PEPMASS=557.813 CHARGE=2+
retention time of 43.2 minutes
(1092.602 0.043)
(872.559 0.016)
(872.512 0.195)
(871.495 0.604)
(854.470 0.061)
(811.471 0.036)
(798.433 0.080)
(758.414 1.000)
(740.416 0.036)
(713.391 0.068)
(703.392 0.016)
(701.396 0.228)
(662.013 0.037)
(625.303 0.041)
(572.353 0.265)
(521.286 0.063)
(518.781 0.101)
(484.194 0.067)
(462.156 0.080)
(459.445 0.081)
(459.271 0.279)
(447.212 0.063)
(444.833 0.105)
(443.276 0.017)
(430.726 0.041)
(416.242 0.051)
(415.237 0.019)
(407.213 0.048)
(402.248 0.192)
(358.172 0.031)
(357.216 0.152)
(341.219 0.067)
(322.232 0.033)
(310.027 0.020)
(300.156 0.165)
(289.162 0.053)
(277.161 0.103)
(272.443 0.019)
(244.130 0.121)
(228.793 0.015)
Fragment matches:
y2 289.162
y3 402.248
y4 459.271
y5 572.353
y6 701.396
y7 758.414
y8 871.495
b2 244.130
b3 357.216
b7 713.391
y7-H2O 740.416
y8-NH3 854.470
internal-LGE 300.156
Likeliest peptide: [Carbamyl]-TVLGELGINR, probability 80%
Precursor neutral mass: 1113.611 Da

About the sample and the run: organism=Ovis aries. Peptides were generated by digestion with trypsin. The peptides were measured on timsTOF Pro.